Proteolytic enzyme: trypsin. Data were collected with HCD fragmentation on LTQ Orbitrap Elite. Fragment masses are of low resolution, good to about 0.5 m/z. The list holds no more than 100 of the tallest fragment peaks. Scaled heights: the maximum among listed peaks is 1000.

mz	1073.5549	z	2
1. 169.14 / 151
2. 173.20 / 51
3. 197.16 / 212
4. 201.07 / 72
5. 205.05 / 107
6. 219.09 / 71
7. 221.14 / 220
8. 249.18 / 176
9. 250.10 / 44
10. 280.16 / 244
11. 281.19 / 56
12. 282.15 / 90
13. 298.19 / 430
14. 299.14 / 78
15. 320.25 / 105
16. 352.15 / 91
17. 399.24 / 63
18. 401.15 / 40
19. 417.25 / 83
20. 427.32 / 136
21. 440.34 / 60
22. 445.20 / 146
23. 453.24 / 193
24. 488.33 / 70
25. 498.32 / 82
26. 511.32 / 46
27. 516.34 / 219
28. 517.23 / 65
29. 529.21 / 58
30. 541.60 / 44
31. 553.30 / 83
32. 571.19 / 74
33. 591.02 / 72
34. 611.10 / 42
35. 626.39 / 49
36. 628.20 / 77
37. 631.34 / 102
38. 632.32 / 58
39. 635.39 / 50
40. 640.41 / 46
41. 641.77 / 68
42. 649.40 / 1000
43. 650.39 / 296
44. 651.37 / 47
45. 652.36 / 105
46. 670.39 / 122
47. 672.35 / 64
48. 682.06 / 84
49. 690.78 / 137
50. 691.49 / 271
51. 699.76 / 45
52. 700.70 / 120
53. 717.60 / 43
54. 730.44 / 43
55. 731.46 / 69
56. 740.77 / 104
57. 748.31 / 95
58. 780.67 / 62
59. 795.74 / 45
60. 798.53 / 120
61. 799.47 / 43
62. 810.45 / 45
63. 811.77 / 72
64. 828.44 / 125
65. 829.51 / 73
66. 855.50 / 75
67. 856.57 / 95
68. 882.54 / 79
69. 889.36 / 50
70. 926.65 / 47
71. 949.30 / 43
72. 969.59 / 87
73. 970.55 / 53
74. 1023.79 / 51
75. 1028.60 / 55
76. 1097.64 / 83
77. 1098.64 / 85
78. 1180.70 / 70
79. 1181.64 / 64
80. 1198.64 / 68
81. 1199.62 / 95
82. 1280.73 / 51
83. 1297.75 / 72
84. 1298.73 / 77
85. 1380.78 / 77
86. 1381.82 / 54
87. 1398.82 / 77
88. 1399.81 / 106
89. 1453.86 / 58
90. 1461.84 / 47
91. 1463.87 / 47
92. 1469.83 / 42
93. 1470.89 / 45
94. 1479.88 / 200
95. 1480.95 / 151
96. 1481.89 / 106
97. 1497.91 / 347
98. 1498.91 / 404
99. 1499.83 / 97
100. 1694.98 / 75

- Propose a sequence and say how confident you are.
  * VTVGTANGKPGDTVTVPVTFAD, 0.99

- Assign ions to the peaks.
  {"173.20": "a2", "201.07": "b2", "205.05": "y2", "282.15": "b3-H2O", "352.15": "y3", "440.34": "b5-H2O", "453.24": "y4", "511.32": "b6-H2O", "529.21": "b6", "626.39": "b7-NH3", "631.34": "y6-H2O", "649.40": "y6", "650.39": "y6 13C", "672.35": "a8", "730.44": "y7-H2O", "748.31": "y7", "810.45": "b9-H2O", "828.44": "b9", "829.51": "b9 13C", "1097.64": "b12", "1180.70": "b13-H2O", "1198.64": "b13", "1280.73": "b14-NH3", "1297.75": "b14", "1380.78": "b15-H2O", "1398.82": "b15", "1469.83": "a16", "1479.88": "b16-H2O", "1480.95": "b16-H2O 13C", "1497.91": "b16", "1498.91": "b16 13C"}